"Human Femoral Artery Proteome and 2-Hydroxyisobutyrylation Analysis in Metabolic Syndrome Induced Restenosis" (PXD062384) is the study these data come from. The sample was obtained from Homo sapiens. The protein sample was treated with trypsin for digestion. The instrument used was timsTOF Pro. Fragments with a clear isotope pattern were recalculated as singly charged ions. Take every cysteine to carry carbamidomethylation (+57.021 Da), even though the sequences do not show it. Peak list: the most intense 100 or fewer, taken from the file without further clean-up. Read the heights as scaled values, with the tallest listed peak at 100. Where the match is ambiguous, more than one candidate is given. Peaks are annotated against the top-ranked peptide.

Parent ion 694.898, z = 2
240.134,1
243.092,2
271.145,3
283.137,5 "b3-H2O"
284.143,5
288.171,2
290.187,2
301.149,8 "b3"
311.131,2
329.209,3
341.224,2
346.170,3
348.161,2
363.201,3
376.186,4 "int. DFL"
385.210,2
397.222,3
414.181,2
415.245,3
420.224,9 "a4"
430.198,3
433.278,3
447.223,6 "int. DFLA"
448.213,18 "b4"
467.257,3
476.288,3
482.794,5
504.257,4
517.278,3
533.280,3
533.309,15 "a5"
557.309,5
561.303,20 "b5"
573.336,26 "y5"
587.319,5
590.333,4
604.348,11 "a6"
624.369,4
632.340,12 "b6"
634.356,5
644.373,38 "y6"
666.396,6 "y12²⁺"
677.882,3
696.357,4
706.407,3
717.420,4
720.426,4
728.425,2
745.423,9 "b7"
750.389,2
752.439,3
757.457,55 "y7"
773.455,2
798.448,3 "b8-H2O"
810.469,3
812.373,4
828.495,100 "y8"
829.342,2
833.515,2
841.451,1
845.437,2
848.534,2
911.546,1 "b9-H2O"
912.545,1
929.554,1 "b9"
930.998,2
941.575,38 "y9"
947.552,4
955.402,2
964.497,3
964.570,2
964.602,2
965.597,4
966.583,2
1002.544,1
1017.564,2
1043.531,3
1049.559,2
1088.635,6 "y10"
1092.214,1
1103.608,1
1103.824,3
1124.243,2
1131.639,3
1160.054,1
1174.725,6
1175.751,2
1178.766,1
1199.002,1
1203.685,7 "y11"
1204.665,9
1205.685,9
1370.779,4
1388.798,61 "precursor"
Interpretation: GKDFLALALLDGR, 99%
PTMs: none | Theoretical neutral mass: 1387.7823 Da | Share of listed intensity explained: 69% | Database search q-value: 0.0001 | Protein: Agrin (AGRN, O00468) | Neutral mass: 1387.781 Da